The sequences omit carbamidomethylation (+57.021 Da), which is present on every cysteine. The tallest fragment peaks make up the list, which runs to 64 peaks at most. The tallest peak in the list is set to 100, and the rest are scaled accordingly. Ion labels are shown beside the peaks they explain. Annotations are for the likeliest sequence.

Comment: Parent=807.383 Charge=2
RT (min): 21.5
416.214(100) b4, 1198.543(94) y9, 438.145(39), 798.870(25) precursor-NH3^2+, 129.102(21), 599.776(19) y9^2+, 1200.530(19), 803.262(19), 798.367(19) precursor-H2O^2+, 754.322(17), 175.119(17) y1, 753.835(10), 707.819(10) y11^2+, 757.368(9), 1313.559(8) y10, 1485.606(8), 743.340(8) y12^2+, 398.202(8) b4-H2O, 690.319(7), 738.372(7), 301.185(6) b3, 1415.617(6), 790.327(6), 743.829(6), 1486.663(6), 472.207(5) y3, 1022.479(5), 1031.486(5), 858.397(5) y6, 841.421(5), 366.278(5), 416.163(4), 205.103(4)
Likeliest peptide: KATDPNECIICHR
Assignment confidence: firm
Also possible: none
Chemical formula: C65H108N22O22S2
Monoisotopic mass: 1612.7450 Da
Share of listed intensity explained: 61%
Source protein: Sal-like protein 1 (SALL1, Q9NSC2)
Neutral mass: 1612.751 Da
Residues the ladder does not order: P5-E7, C8-I10, C11-H12

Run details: Taxon: Homo sapiens. Sample details: strain: U2OS; treatment: hydroxyurea; time: 24 h; extract: His10-SUMO-2 conjugate purification (denaturing). The peptides come from proteins digested with trypsin. Fragmented by HCD.